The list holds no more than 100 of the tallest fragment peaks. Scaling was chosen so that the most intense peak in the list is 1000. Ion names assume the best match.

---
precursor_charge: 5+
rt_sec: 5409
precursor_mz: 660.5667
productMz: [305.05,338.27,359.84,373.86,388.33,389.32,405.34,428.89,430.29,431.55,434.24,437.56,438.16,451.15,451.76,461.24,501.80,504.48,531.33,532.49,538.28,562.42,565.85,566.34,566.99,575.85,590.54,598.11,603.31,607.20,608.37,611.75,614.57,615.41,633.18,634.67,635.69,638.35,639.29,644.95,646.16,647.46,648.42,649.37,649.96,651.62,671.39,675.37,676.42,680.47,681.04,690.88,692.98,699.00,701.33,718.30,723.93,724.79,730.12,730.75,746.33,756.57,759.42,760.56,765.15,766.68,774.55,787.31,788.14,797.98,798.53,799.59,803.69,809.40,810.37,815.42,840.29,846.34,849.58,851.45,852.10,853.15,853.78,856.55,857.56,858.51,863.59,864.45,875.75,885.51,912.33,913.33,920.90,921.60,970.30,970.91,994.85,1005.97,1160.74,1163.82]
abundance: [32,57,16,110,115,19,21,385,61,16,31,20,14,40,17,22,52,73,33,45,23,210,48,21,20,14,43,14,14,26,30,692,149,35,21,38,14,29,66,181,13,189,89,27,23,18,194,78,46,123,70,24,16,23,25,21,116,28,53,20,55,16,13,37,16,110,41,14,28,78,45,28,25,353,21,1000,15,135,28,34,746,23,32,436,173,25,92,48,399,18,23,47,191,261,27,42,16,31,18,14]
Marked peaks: y4 430.29, y5 +T 531.33, y8 +PDL 856.55, y8^2+ 428.89, y9^2+ +K(tmtpro) 644.95, y10^2+ +A 680.47, y17^3+ 723.93, y18^3+ +Q 766.68, y19^3+ +Q 809.40, y20^3+ +Q 852.10, y21^3+ +A 875.75, b1 +(tmtpro)-E 434.24, b2 +Q 562.42, b3 +L 675.37, b4 +A 746.33, b4^2+ 373.86, b12^2+ 863.59, b13^2+ +D 920.90, b16^3+ +VAK(tmtpro) 815.42, a3 647.46
Match: (tmtpro)-EQLAQQQVHVEMDVAK(tmtpro)PDLTAALR (secure, 99%)
Elemental formula: C131[13C]14H242N36[15N]4O44S
Calculated monoisotopic mass: 3297.8000 Da
Share of listed intensity explained: 56%
Backbone bonds with an ion: 14 of 23
From protein: Glial fibrillary acidic protein (Gfap, P03995)
Protein positions: 210-233
Taxon: Mus musculus
Measured neutral mass: 3297.797 Da
Order taken from the database: V8-M12, P17-L19, A21-R24

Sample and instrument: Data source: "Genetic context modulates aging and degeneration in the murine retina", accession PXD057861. Species sampled: Mus musculus. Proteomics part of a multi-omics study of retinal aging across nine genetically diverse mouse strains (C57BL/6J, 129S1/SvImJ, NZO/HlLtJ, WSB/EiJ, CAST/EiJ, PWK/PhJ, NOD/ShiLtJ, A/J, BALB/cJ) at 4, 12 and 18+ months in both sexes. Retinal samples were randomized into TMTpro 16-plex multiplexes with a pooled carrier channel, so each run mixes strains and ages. The sample: material: retina; mixed conditions: nine mouse strains at 4, 12 and 18 months, both sexes, plus pooled carrier channel. Protein cleavage by trypsin. Acquisition: CID on Orbitrap Eclipse. Fragment masses are of low resolution, good to about 0.5 m/z.